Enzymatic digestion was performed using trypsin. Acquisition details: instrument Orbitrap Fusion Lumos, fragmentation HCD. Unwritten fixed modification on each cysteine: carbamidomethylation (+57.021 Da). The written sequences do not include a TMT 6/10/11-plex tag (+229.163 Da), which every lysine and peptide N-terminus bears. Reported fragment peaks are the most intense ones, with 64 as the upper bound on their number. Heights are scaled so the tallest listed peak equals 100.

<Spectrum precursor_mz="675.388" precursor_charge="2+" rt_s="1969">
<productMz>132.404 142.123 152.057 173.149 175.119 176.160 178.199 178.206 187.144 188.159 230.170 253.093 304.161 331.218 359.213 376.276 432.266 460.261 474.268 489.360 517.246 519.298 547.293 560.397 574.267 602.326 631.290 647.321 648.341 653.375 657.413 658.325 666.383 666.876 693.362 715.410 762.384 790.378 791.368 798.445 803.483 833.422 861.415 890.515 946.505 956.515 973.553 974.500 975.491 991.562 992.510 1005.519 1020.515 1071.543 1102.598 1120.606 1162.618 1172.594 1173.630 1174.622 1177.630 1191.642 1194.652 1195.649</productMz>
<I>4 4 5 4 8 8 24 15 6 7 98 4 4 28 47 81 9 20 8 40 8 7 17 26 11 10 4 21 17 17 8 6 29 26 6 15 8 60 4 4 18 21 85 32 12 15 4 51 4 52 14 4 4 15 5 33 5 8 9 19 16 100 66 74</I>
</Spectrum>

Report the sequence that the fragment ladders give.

At charge 2+, a precursor m/z of 675.388 gives a neutral mass of 1348.761 Da.

Reading from the C-terminal end, the y series starts at water plus a proton (19.018):
y1 376.276: +357.258 = K(+229.16)
y2 489.360: +113.084 = L/I
y3 560.397: +71.037 = A
y5 803.483: +243.086 = a gap that may be D + Q, or E + N, or G + W (this step gives no order)
y6 890.515: +87.032 = S
y7 991.562: +101.047 = T
The whole peptide (MH+) lies 358.21 above the last y ion, matching E with the terminal +229.16

We read the b series from the N-terminus, starting from a proton (1.007):
b1 359.213: +358.206 = E with the terminal +229.16
b2 460.261: +101.048 = T
b3 547.293: +87.032 = S
b5 790.378: +243.085 = a gap that may be D + Q, or E + N, or G + W (this step gives no order)
b6 861.415: +71.037 = A
b7 974.500: +113.085 = L/I
Remaining mass between the last b ion and MH+ - H2O: 357.26 = K(+229.16)

Partial sequence: ETS{243.085}ALK. L = Leu or Ile.

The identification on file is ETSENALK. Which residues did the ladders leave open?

Gap 243.085 -> EN (243.086)
Whole peptide: calculated 1348.760 Da, measured 1348.761.

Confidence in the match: 99%
Ion assignments: 230.170 = intact tag; 331.218 = a1; 359.213 = b1; 376.276 = y1; 432.266 = a2; 460.261 = b2; 489.360 = y2; 519.298 = a3; 547.293 = b3; 560.397 = y3; 657.413 = y4-17; 658.325 = b4-18; 666.383 = parent-18(2+); 666.876 = parent-17(2+); 762.384 = a5; 790.378 = b5; 803.483 = y5; 833.422 = a6; 861.415 = b6; 890.515 = y6; 946.505 = a7; 973.553 = y7-18; 974.500 = b7; 991.562 = y7